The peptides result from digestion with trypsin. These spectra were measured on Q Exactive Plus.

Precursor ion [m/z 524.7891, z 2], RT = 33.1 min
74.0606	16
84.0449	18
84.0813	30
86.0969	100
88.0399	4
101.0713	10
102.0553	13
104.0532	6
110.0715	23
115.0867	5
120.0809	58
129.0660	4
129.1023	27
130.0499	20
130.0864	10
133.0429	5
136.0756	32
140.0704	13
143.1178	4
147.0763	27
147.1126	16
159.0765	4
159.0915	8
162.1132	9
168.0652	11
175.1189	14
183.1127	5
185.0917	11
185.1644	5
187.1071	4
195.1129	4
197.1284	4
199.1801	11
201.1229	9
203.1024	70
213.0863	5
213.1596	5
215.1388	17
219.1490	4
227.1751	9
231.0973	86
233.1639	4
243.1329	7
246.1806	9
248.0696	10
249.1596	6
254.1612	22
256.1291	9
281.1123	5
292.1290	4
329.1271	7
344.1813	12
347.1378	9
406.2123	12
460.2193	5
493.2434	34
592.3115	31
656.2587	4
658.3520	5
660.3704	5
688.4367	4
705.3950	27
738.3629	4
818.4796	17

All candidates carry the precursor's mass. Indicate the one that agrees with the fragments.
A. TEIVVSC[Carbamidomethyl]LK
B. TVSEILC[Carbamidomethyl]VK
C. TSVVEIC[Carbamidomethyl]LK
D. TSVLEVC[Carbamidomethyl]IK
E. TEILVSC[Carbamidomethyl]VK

TEILVSC[Carbamidomethyl]VK, listed as E.

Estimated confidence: 0.99
Peak identities:
immonium L/I: 86.10
b_2+: 231.10
a_2+: 203.10
y_4+: 493.24
y_5+: 592.31
immonium K-NH3: 84.08
y_6+: 705.40
y_1-H2O+: 129.10
immonium E-H2O: 84.04
int. EI-CO: 215.14
y_7+: 818.48
y_1+: 147.11
a_1+: 74.06
immonium E: 102.06
b_3+: 344.18
y_3+: 406.21
int. IL-CO: 199.18
y_1-NH3+: 130.09
int. SC[Carbamidomethyl]: 248.07
int. VSC[Carbamidomethyl]: 347.14
int. IL: 227.18
y_2+: 246.18
int. VSC[Carbamidomethyl]-H2O: 329.13
int. EI: 243.13
immonium C(cam): 133.04
int. LV: 213.16
int. LVSC[Carbamidomethyl]: 460.22
b_2-H2O+: 213.09
int. LV-CO: 185.16
int. VS: 187.11